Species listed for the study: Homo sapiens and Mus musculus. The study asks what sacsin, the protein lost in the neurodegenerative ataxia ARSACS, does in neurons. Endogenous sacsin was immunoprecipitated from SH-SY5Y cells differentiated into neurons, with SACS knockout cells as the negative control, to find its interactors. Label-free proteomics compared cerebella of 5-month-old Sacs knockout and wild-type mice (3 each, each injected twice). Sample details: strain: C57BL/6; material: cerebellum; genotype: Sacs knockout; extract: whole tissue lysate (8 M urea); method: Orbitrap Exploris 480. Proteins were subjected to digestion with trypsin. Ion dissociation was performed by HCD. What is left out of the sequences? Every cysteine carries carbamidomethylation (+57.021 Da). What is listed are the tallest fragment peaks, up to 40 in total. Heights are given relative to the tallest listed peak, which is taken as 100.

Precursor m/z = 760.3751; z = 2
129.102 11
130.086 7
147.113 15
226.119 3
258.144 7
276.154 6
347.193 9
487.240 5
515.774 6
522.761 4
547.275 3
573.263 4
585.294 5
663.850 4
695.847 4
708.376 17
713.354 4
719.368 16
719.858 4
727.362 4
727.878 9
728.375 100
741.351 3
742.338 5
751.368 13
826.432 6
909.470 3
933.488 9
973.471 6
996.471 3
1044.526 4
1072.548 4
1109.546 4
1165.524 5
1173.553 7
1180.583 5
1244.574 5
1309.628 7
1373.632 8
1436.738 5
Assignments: 728.375 is precursor-CH4SO++ | 147.113 is y1 | 751.368 is precursor-H2O++ | 129.102 is y1-H2O | 347.193 is y3 | 1373.632 is b12 | 1173.553 is b10 | 1309.628 is b12-CH4SO | 258.144 is y2-H2O | 130.086 is y1-NH3 | 826.432 is b7 | 276.154 is y2 | 973.471 is b8 | 1244.574 is b11 | 585.294 is b5 | 487.240 is b8++ | 695.847 is y12++ | 1044.526 is b9 | 663.850 is y12-CH4SO++ | 713.354 is b6 | 522.761 is b9++ | 547.275 is y5 | 909.470 is b8-CH4SO
Ranked matches:
1. EREAVQLM(ox)AEAEK 0.99
Elemental formula: C62H106N18O24S; Calculated mass: 1518.7348 Da; Matched intensity: 69%; Bond coverage: 9 of 12; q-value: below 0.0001; Measured neutral mass: 1518.736 Da; Residues the ladder does not order: R2-V5
Likely interfering peptide: QTSQQPAGPPAQQRPPPQGGPPQPGPGPQR/4 at m/z 760.39, with 573.263 is b5 | 708.376 is y7 | 741.351 is b7 | 933.488 is y9